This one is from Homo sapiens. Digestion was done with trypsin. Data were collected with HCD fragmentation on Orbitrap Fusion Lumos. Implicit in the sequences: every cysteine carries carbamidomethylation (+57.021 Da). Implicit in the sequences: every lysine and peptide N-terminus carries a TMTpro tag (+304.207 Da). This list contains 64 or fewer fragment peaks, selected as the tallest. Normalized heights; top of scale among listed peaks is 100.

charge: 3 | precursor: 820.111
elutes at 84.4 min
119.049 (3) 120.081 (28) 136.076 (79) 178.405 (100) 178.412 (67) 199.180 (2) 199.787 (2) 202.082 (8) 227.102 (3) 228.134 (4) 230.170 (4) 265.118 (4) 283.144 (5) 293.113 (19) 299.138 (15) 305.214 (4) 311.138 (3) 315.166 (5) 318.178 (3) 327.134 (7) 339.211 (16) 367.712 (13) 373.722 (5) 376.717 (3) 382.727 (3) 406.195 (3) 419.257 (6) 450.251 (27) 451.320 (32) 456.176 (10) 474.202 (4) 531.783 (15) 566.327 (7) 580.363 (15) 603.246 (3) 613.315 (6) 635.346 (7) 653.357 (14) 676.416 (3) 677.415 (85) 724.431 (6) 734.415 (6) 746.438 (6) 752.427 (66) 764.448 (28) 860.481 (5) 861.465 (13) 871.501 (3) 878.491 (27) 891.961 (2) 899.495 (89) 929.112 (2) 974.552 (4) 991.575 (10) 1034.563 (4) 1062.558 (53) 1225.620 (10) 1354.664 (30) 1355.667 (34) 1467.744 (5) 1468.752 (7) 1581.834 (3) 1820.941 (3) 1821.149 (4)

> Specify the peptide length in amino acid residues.
Its length is 15 residues.

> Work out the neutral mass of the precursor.
2457.311 Da, obtained as 3 × (m/z − 1.00728).

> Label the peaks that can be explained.
* 899.50 = b5
* 677.42 = y3
* 136.08 = imm. Y
* 752.43 = b4
* 1062.56 = b6
* 1355.67 = b8+i
* 451.32 = y1
* 1354.66 = b8
* 764.45 = y4
* 120.08 = imm. F
* 878.49 = y5
* 293.11 = int. YE
* 339.21 = y3²⁺
* 580.36 = y2
* 299.14 = int. YY-CO
* 653.36 = b3
* 861.47 = y5-NH3
* 1225.62 = b7
* 991.58 = y6
* 456.18 = int. YYE
* 202.08 = int. NS
* 635.35 = b3-H2O
* 1468.75 = b9+i
* 566.33 = b2
* 327.13 = int. YY
* 724.43 = a4
* 419.26 = b1
* 734.42 = b4-H2O
* 746.44 = y4-H2O
* 315.17 = int. LNS
* 860.48 = y5-H2O
* 283.14 = int. FY-CO
* 1467.74 = b9
* 373.72 = y4-H2O²⁺
* 974.55 = y6-NH3
* 1034.56 = a6
* 305.21 = cleaved tag
* 265.12 = int. YE-CO
* 228.13 = int. LN
* 474.20 = int. FYY
* 382.73 = y4²⁺
* 871.50 = a5
* 227.10 = int. PE
* 603.25 = int. FYYE
* 406.20 = int. YEI
* 311.14 = int. FY

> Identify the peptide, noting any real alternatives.
NFSVFYYEILNSPEK (0.99)

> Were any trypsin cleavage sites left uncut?
Count: 0.

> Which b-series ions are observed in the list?
b1, b2, b3, b4, b5, b6, b7, b8 and b9.

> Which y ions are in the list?
y1, y2, y3, y4, y5 and y6.